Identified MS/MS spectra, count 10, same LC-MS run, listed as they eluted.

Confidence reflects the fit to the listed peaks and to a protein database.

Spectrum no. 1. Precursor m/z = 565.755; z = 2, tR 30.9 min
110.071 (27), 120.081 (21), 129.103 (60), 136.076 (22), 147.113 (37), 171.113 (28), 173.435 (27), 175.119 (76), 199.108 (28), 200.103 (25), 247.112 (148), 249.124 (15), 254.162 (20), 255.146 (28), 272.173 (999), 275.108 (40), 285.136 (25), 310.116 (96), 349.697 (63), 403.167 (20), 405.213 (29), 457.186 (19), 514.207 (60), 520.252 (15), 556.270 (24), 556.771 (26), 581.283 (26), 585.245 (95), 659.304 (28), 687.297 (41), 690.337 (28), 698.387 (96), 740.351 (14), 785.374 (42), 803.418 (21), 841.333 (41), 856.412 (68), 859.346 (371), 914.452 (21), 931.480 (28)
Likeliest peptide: C[+58.0055]IAGFHGDPR
Match probability: 0.90
Peak annotations:
110.071 27 immonium H
120.081 21 immonium F
129.103 60 ?
136.076 22 ?
147.113 37 ?
171.113 28 ?
173.435 27 ?
175.119 76 y1
199.108 28 ?
200.103 25 ?
247.112 148 a2
249.124 15 ?
254.162 20 y2-H2O
255.146 28 y2-NH3
272.173 999 y2
275.108 40 b2
285.136 25 int FH
310.116 96 int HGD
349.697 63 ?
403.167 20 b4
405.213 29 ?
457.186 19 int FHGD
514.207 60 ?
520.252 15 ?
556.270 24 ?
556.771 26 ?
581.283 26 y5
585.245 95 ?
659.304 28 a6
687.297 41 b6
690.337 28 ?
698.387 96 ?
740.351 14 ?
785.374 42 y7
803.418 21 ?
841.333 41 b8-H2O
856.412 68 y8
859.346 371 b8
914.452 21 ?
931.480 28 ?

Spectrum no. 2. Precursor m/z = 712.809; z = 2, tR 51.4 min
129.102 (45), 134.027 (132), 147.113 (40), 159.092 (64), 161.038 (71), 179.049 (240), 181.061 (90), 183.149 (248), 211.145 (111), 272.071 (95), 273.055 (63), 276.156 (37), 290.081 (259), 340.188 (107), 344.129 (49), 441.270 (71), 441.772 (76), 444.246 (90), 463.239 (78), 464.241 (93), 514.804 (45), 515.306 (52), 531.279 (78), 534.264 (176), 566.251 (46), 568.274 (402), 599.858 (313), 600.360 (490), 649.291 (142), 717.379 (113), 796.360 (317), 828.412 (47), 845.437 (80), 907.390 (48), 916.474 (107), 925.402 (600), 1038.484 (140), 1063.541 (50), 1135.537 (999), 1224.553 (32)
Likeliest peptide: C[+58.0055]QPIEFDSTGNR
Match probability: 0.90
Peak annotations:
129.102 45 ?
134.027 132 a1
147.113 40 ?
159.092 64 ?
161.038 71 ?
179.049 240 ?
181.061 90 ?
183.149 248 int PI-CO
211.145 111 int PI
272.071 95 b2-H2O
273.055 63 b2-NH3
276.156 37 ?
290.081 259 b2
340.188 107 int PIE
344.129 49 ?
441.270 71 ?
441.772 76 ?
444.246 90 ?
463.239 78 ?
464.241 93 ?
514.804 45 ?
515.306 52 ?
531.279 78 ?
534.264 176 y5
566.251 46 ?
568.274 402 y10^2
599.858 313 ?
600.360 490 ?
649.291 142 y6
717.379 113 ?
796.360 317 y7
828.412 47 ?
845.437 80 ?
907.390 48 y8-H2O
916.474 107 ?
925.402 600 y8
1038.484 140 y9
1063.541 50 ?
1135.537 999 y10
1224.553 32 ?

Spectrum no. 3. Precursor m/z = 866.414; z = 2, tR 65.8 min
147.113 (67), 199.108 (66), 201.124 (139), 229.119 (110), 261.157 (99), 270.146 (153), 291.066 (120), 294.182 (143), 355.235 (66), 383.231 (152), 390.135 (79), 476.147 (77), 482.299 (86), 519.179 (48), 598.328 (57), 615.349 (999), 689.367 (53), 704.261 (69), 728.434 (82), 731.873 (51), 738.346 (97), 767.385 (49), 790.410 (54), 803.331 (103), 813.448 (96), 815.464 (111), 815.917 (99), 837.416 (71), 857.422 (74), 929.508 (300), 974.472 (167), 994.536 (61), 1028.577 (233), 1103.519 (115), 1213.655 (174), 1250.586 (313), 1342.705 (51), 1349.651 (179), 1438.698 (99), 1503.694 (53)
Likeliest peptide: DIC[+58.0055]EGQVNSLPGSINK
Match probability: 0.90
Peak annotations:
147.113 67 y1
199.108 66 ?
201.124 139 a2
229.119 110 b2
261.157 99 y2
270.146 153 ?
291.066 120 int C[+58.0055]E
294.182 143 ?
355.235 66 ?
383.231 152 ?
390.135 79 b3
476.147 77 int C[+58.0055]EGQ
482.299 86 ?
519.179 48 b4
598.328 57 y6-NH3
615.349 999 y6
689.367 53 ?
704.261 69 b6
728.434 82 y7
731.873 51 ?
738.346 97 ?
767.385 49 ?
790.410 54 ?
803.331 103 b7
813.448 96 ?
815.464 111 y8
815.917 99 ?
837.416 71 ?
857.422 74 p-H2O^2
929.508 300 y9
974.472 167 ?
994.536 61 ?
1028.577 233 y10
1103.519 115 ?
1213.655 174 y12
1250.586 313 ?
1342.705 51 y13
1349.651 179 ?
1438.698 99 ?
1503.694 53 ?
Probable second peptide in the scan: TPALVFEHVNNTDFK [z=2] - b2 199.108, b3 270.146, y2 294.182, b4 383.231, b5 482.299, y6 738.346, y7 837.416, y8 974.472, b9 994.536, y9 1103.519, y10 1250.586, y11 1349.651, b13 1438.698

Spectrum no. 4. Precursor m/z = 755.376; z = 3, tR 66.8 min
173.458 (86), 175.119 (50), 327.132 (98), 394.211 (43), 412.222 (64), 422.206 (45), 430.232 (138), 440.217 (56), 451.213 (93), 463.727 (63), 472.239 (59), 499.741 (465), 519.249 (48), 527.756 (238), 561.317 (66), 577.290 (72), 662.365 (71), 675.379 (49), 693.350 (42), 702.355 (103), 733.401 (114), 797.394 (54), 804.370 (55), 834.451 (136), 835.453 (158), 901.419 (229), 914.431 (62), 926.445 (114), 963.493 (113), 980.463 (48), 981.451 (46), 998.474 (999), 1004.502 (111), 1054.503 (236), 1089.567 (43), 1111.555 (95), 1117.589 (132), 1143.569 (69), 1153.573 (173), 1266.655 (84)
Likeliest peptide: LQIHSM(+15.99)AEQVLPPGWQEER
Match probability: 0.90
Matched intensity: 68%
Peak annotations:
173.458 86 ?
175.119 50 y1
327.132 98 ?
394.211 43 ?
412.222 64 ?
422.206 45 ?
430.232 138 ?
440.217 56 ?
451.213 93 y7^2
463.727 63 b8^2
472.239 59 ?
499.741 465 y8^2
519.249 48 ?
527.756 238 b9^2
561.317 66 b5-H2O
577.290 72 b10^2
662.365 71 b6-CH4SO
675.379 49 ?
693.350 42 ?
702.355 103 ?
733.401 114 b7-CH4SO
797.394 54 b7
804.370 55 y6
834.451 136 ?
835.453 158 ?
901.419 229 y7
914.431 62 ?
926.445 114 b8
963.493 113 ?
980.463 48 y8-H2O
981.451 46 y8-NH3
998.474 999 y8
1004.502 111 ?
1054.503 236 b9
1089.567 43 b10-CH4SO
1111.555 95 y9
1117.589 132 ?
1143.569 69 ?
1153.573 173 b10
1266.655 84 b11

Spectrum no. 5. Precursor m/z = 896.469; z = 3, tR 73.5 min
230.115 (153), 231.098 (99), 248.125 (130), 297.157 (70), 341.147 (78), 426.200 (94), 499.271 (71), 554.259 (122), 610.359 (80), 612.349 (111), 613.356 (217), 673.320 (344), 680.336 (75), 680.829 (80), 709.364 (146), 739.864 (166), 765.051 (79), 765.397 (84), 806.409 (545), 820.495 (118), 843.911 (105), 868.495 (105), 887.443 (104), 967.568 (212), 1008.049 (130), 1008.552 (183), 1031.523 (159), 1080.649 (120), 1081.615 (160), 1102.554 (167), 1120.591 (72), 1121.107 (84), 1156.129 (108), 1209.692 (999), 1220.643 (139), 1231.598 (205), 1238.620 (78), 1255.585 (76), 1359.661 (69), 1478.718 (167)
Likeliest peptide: KPPSVTPIFLEPPPKEEGAPGAAEQT
Match probability: 0.90
Matched intensity: 57%
Peak annotations:
230.115 153 y2-H2O
231.098 99 y2-NH3
248.125 130 y2
297.157 70 int APGA
341.147 78 ?
426.200 94 int PGAAE
499.271 71 ?
554.259 122 int PGAAEQ
610.359 80 b6
612.349 111 ?
613.356 217 ?
673.320 344 y7
680.336 75 ?
680.829 80 ?
709.364 146 ?
739.864 166 y15^2
765.051 79 ?
765.397 84 ?
806.409 545 ?
820.495 118 b8
843.911 105 ?
868.495 105 ?
887.443 104 ?
967.568 212 b9
1008.049 130 b19^2
1008.552 183 b19^2 13C
1031.523 159 ?
1080.649 120 b10
1081.615 160 ?
1102.554 167 ?
1120.591 72 b22^2
1121.107 84 b22^2 13C
1156.129 108 b23^2
1209.692 999 b11
1220.643 139 b24^2
1231.598 205 ?
1238.620 78 ?
1255.585 76 ?
1359.661 69 ?
1478.718 167 y15

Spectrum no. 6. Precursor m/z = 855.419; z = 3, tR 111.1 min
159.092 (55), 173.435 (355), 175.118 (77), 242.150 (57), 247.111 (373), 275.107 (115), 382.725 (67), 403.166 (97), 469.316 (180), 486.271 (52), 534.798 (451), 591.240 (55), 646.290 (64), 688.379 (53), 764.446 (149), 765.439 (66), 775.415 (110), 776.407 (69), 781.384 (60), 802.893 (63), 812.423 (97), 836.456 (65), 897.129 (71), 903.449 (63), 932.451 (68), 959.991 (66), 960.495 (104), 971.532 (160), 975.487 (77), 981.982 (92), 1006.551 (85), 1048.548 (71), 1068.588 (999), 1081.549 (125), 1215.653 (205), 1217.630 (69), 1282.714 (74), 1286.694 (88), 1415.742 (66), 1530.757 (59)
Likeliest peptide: C[+58.0055]LQSGVLFQDEAFPPVSHSLGFK
Match probability: 0.90
Peak annotations:
159.092 55 ?
173.435 355 ?
175.118 77 ?
242.150 57 int LQ
247.111 373 a2
275.107 115 b2
382.725 67 ?
403.166 97 b3
469.316 180 ?
486.271 52 y9^2
534.798 451 y10^2
591.240 55 ?
646.290 64 b6
688.379 53 y6
764.446 149 ?
765.439 66 ?
775.415 110 y7
776.407 69 y7 13C
781.384 60 ?
802.893 63 ?
812.423 97 ?
836.456 65 ?
897.129 71 ?
903.449 63 y16^2
932.451 68 ?
959.991 66 y17^2
960.495 104 y17^2 13C
971.532 160 y9
975.487 77 ?
981.982 92 ?
1006.551 85 ?
1048.548 71 ?
1068.588 999 y10
1081.549 125 y20^2
1215.653 205 y11
1217.630 69 ?
1282.714 74 ?
1286.694 88 y12
1415.742 66 y13
1530.757 59 y14

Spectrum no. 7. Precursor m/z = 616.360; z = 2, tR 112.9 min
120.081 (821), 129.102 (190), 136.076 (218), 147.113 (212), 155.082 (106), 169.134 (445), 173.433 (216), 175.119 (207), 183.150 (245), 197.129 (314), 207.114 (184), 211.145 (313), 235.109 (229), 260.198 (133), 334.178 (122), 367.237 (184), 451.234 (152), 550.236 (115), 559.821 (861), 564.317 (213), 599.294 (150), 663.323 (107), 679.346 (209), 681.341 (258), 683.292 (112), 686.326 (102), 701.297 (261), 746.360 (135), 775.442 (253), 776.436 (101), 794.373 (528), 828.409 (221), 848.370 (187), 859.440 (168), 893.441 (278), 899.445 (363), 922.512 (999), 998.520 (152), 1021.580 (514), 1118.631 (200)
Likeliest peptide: LPVFC[+58.0055]QLILK
Match probability: 0.90
Peak annotations:
120.081 821 immonium F
129.102 190 y1-H2O
136.076 218 ?
147.113 212 y1
155.082 106 ?
169.134 445 int PV-CO
173.433 216 ?
175.119 207 ?
183.150 245 a2
197.129 314 int PV
207.114 184 ?
211.145 313 b2
235.109 229 ?
260.198 133 y2
334.178 122 ?
367.237 184 ?
451.234 152 ?
550.236 115 int FC[+58.0055]QL
559.821 861 y9^2
564.317 213 ?
599.294 150 ?
663.323 107 ?
679.346 209 ?
681.341 258 ?
683.292 112 ?
686.326 102 ?
701.297 261 ?
746.360 135 b6
775.442 253 y6
776.436 101 y6 13C
794.373 528 ?
828.409 221 ?
848.370 187 ?
859.440 168 b7
893.441 278 ?
899.445 363 ?
922.512 999 y7
998.520 152 ?
1021.580 514 y8
1118.631 200 y9

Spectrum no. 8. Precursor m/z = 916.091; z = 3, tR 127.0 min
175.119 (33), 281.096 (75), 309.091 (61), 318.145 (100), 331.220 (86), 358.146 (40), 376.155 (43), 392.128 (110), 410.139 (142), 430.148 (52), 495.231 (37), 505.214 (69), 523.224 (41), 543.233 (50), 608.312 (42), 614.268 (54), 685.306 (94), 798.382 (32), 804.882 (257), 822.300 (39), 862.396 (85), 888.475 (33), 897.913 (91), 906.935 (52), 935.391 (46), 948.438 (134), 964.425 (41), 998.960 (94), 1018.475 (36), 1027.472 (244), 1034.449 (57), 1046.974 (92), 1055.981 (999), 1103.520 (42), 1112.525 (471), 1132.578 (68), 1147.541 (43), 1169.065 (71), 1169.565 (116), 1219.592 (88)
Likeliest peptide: FC[+58.0055]TLLGGTTADAMC[+58.0055]PILEFEADRR
Match probability: 0.90
Peak annotations:
175.119 33 y1
281.096 75 a2
309.091 61 b2
318.145 100 ?
331.220 86 y2
358.146 40 int C[+58.0055]TL-H2O
376.155 43 int C[+58.0055]TL
392.128 110 b3-H2O
410.139 142 b3
430.148 52 ?
495.231 37 a4
505.214 69 b4-H2O
523.224 41 b4
543.233 50 ?
608.312 42 ?
614.268 54 ?
685.306 94 ?
798.382 32 ?
804.882 257 y13^2
822.300 39 ?
862.396 85 y14^2
888.475 33 ?
897.913 91 y15^2
906.935 52 ?
935.391 46 ?
948.438 134 y16^2
964.425 41 ?
998.960 94 y17^2
1018.475 36 ?
1027.472 244 y18^2
1034.449 57 ?
1046.974 92 y19-H2O^2
1055.981 999 y19^2
1103.520 42 y20-H2O^2
1112.525 471 y20^2
1132.578 68 ?
1147.541 43 ?
1169.065 71 y21^2
1169.565 116 y21^2 13C
1219.592 88 y22^2

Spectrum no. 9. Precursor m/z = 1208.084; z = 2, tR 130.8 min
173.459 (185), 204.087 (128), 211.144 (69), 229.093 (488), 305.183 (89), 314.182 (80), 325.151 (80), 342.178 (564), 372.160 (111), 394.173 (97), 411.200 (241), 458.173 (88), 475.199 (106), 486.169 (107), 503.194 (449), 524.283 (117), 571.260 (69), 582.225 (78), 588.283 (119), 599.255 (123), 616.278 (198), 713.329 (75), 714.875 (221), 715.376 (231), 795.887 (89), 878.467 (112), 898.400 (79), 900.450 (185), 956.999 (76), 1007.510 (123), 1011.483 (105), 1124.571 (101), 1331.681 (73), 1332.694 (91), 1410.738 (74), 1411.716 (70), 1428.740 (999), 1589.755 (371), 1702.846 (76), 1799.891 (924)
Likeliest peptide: NNLC[+58.0055]LPIC[+58.0055]PPNIESMEILGTK
Match probability: 0.90
Peak annotations:
173.459 185 ?
204.087 128 ?
211.144 69 int LP
229.093 488 b2
305.183 89 y3
314.182 80 a3
325.151 80 b3-NH3
342.178 564 b3
372.160 111 int C[+58.0055]LP
394.173 97 ?
411.200 241 ?
458.173 88 ?
475.199 106 a4
486.169 107 b4-NH3
503.194 449 b4
524.283 117 ?
571.260 69 ?
582.225 78 ?
588.283 119 a5
599.255 123 b5-NH3
616.278 198 b5
713.329 75 b6
714.875 221 y13^2
715.376 231 y13^2 13C
795.887 89 ?
878.467 112 y8
898.400 79 ?
900.450 185 y16^2
956.999 76 y17^2
1007.510 123 y9
1011.483 105 ?
1124.571 101 ?
1331.681 73 y12
1332.694 91 y12 13C
1410.738 74 y13-H2O
1411.716 70 y13-NH3
1428.740 999 y13
1589.755 371 y14
1702.846 76 y15
1799.891 924 y16

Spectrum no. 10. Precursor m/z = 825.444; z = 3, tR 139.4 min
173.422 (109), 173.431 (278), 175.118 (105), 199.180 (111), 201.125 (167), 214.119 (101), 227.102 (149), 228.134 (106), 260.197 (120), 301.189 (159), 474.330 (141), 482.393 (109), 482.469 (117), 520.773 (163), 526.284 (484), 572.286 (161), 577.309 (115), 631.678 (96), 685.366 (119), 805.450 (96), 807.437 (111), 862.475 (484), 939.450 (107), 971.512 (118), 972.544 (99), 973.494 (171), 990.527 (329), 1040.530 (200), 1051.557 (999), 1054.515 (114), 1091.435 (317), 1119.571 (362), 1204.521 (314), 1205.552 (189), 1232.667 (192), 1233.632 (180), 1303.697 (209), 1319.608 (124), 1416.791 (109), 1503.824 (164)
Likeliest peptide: VNTSSALANISLALEQGC[+58.0055]AVTLLK
Match probability: 0.90
Peak annotations:
173.422 109 ?
173.431 278 ?
175.118 105 ?
199.180 111 ?
201.125 167 ?
214.119 101 b2
227.102 149 ?
228.134 106 ?
260.197 120 y2
301.189 159 ?
474.330 141 y4
482.393 109 ?
482.469 117 ?
520.773 163 ?
526.284 484 ?
572.286 161 ?
577.309 115 ?
631.678 96 ?
685.366 119 ?
805.450 96 y7
807.437 111 ?
862.475 484 y8
939.450 107 ?
971.512 118 b10
972.544 99 ?
973.494 171 y9-NH3
990.527 329 y9
1040.530 200 b11-H2O
1051.557 999 ?
1054.515 114 ?
1091.435 317 ?
1119.571 362 y10
1204.521 314 ?
1205.552 189 ?
1232.667 192 y11
1233.632 180 ?
1303.697 209 y12
1319.608 124 ?
1416.791 109 y13
1503.824 164 y14

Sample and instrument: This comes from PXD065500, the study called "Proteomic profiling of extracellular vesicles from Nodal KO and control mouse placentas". Sample from Mus musculus. Recorded for this sample: material: placental extracellular vesicles; time: embryonic day 10.5; extract: size exclusion chromatography EVs, gel band. The peptides result from digestion with trypsin. Instrument for these spectra: Orbitrap Fusion.